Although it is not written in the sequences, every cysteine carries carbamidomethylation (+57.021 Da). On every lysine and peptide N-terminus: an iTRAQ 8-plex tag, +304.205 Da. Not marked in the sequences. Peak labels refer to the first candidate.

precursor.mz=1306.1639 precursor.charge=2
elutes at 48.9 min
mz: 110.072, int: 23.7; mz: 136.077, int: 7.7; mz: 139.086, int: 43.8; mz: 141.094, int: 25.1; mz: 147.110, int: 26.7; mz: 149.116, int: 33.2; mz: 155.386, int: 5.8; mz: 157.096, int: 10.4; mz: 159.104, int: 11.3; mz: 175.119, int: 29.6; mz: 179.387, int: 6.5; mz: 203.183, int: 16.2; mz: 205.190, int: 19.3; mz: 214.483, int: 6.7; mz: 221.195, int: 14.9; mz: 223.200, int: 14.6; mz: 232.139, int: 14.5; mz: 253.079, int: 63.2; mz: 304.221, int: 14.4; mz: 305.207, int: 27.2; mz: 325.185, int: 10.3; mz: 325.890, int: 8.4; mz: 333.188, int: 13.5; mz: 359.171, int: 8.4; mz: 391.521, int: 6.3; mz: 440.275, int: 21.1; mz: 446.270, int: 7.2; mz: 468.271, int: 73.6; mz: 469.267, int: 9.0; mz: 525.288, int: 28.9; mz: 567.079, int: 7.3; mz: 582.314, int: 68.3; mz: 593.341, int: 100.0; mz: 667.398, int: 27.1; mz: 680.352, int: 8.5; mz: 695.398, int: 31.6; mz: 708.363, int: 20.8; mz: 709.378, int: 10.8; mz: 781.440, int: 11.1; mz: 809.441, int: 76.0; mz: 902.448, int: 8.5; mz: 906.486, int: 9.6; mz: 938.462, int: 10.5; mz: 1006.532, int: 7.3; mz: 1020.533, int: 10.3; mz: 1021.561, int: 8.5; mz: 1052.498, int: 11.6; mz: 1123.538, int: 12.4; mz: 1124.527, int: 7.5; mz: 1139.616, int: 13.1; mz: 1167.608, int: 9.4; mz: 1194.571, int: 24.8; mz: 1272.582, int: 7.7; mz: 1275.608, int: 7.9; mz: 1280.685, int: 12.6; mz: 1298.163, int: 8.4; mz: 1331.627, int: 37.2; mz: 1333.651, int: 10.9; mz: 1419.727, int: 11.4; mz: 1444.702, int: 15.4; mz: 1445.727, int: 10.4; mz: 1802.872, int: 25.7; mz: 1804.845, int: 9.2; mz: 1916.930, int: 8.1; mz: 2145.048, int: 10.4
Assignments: y1 = 175.119, y2 = 232.139, y3 = 333.188, y4 = 446.270, y5 = 593.341, y6 = 708.363, y8 = 938.462, y9 = 1052.498, y10 = 1123.538, y11 = 1194.571, y12 = 1331.627, y13 = 1444.702, y16 = 1802.872, y17 = 1916.930, b1 = 468.271, b2 = 525.288, b3 = 582.314, b4 = 695.398, b5 = 809.441, b6 = 906.486, b7 = 1020.533, b8 = 1167.608, b9 = 1280.685, b10 2+ = 709.378, a1 = 440.275, a8 = 1139.616, internal-INP = 325.185, internal-PNF = 359.171, internal-PNFIHA = 680.352, imm(H) = 110.072, imm(Y) = 136.077
Proposed sequence: YGGINPNFIHAANTEDFLTGR
Certainty: very high, 99%
Calculated mass: 2610.3134 Da | Share of listed intensity explained: 59% | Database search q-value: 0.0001 | From protein: Xanthine dehydrogenase (C7M84_013571, A0A3R7NW33) | Position in protein: 452-472 | Taxon: Penaeus vannamei | Specificity: one end was not made by the enzyme

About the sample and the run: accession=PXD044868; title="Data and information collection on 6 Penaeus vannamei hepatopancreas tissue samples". Biological source: Penaeus vannamei. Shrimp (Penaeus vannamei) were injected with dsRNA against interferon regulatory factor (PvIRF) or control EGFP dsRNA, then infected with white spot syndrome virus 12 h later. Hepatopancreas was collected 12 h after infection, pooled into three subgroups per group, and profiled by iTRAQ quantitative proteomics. Sample conditions: material: hepatopancreas; treatment: white spot syndrome virus infection; time: 12 h post infection. For digestion, trypsin was used. The mass spectrometer used for acquisition was Q Exactive HF.